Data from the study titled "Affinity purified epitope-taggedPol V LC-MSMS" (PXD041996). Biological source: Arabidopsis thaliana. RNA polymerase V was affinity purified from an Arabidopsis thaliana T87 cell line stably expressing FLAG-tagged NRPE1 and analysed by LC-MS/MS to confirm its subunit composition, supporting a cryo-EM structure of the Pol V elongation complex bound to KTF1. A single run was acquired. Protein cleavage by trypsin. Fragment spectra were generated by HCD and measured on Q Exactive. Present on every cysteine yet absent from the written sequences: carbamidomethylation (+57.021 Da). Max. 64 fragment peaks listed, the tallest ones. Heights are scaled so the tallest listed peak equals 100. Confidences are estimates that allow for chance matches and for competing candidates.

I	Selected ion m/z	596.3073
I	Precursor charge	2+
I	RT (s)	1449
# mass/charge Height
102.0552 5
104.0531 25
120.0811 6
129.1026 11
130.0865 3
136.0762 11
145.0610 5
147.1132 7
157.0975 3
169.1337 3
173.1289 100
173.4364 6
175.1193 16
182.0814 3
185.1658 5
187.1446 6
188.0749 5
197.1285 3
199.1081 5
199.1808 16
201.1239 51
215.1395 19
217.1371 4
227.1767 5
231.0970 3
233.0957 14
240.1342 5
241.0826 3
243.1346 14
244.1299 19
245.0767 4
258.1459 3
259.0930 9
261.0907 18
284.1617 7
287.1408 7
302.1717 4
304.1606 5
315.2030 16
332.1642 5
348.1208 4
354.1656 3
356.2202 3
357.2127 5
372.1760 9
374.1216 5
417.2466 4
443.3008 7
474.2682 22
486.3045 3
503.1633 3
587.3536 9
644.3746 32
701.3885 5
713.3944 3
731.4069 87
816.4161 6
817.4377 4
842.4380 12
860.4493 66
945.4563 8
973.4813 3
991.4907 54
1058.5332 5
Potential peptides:
  SLMESGLGLER, 0.99
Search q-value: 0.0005
Neutral mass: 1190.600 Da
Residues whose order the peaks leave open: S1-L2
Fragment assignments: 173.1289 a2; 731.4069 y7; 860.4493 y8; 991.4907 y9; 201.1239 b2; 644.3746 y6; 104.0531 M immonium; 474.2682 y4; 215.1395 int LE-CO; 261.0907 int ME; 175.1193 y1; 233.0957 int ME-CO; 243.1346 int LE; 842.4380 y8-H2O; 587.3536 y5; 102.0552 E immonium; 332.1642 b3; 240.1342 int SGL-H2O; 145.0610 int SG; 304.1606 y2; 348.1208 int MES; 417.2466 y3; 258.1459 int SGL; 973.4813 y9-H2O; 713.3944 y7-H2O